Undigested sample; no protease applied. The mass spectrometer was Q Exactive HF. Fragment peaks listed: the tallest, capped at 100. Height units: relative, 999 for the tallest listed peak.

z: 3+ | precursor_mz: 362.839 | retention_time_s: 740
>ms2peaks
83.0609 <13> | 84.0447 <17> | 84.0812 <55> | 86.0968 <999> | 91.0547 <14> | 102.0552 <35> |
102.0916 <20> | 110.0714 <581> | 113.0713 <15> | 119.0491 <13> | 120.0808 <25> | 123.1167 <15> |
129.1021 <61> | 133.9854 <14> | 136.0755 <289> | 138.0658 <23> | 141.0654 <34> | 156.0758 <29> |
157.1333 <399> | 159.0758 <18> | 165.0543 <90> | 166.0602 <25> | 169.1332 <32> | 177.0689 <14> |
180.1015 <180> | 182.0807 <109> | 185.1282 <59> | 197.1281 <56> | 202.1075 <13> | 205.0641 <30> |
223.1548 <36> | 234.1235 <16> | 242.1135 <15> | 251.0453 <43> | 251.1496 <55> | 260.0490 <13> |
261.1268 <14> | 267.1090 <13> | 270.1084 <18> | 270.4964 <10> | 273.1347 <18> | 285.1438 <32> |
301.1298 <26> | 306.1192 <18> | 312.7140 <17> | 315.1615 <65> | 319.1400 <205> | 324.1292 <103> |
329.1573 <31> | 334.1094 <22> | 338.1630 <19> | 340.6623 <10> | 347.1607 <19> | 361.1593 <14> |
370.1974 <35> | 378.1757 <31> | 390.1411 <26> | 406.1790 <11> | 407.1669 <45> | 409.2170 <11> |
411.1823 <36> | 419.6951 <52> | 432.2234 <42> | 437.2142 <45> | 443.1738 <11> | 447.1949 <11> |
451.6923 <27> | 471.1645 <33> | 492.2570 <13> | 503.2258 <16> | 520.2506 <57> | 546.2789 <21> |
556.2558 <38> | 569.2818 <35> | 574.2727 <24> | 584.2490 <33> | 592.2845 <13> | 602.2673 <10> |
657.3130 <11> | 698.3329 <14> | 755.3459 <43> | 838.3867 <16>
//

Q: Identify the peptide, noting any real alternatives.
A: ALM(+15.99)GEHIHY
Chance of being right: 0.99

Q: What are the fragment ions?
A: 84.0447 imm(E-H2O), 86.0968 imm(L/I), 102.0552 imm(E), 110.0714 imm(H), 136.0755 imm(Y), 157.1333 a2, 177.0689 M(+15.99)G-CO internal, 182.0807 y1, 185.1282 b2, 205.0641 M(+15.99)G internal, 223.1548 HI-CO internal, 251.1496 HI internal, 261.1268 LM(+15.99) internal, 267.1090 EH internal, 285.1438 y4²⁺, 301.1298 y2-H2O, 306.1192 GEH-H2O internal, 319.1400 y2, 324.1292 GEH internal, 340.6623 y5-H2O²⁺, 378.1757 y6²⁺, 419.6951 y7-CH4SO²⁺, 432.2234 y3, 437.2142 GEHI internal, 451.6923 y7²⁺, 471.1645 M(+15.99)GEH internal, 569.2818 y4, 755.3459 y6, 838.3867 y7-CH4SO

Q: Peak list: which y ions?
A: y1, y2, y3, y4, y6 and y7.

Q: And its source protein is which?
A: Cbp/p300-interacting transactivator 2 (CITED2, Q99967), residues 50 to 58.

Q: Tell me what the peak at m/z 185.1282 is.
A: m/z 185.1282 is b2: the first 2 residues (AL), charge 1+.

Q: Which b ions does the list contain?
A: b2.